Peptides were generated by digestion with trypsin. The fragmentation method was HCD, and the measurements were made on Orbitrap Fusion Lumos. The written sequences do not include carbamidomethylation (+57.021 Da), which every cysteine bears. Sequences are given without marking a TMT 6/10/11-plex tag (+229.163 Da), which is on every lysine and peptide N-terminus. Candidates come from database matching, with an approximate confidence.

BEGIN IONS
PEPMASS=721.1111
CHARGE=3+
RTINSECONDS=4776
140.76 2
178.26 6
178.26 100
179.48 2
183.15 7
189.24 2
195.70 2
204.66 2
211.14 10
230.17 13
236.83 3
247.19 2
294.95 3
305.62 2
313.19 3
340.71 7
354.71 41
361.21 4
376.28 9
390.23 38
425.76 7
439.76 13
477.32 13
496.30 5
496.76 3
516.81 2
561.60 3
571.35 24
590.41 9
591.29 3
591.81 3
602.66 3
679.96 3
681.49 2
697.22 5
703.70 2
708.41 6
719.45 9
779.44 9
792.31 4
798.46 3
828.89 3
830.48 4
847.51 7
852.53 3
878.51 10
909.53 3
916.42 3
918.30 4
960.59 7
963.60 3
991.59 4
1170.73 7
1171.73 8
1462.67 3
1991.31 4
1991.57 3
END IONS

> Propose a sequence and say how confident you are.
MPLHAVIPLLQELTK, 99%

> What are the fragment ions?
- 376.28: y1
- 477.32: y2
- 590.41: y3
- 719.45: y4
- 847.51: y5
- 960.59: y6
- 1170.73: y8
- 852.53: y13^2
- 361.21: b1
- 571.35: b3
- 708.41: b4
- 354.71: b4^2
- 779.44: b5
- 390.23: b5^2
- 878.51: b6
- 439.76: b6^2
- 991.59: b7
- 496.30: b7^2
- 830.48: y5-17
- 963.60: a7
- 183.15: int(PL-28)
- 211.14: int(PL)
- 230.17: cleaved tag
- 1171.73: y8 iso1

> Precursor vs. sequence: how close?
The theoretical value, m/z 721.1109, yields a relative error of +0.2 ppm.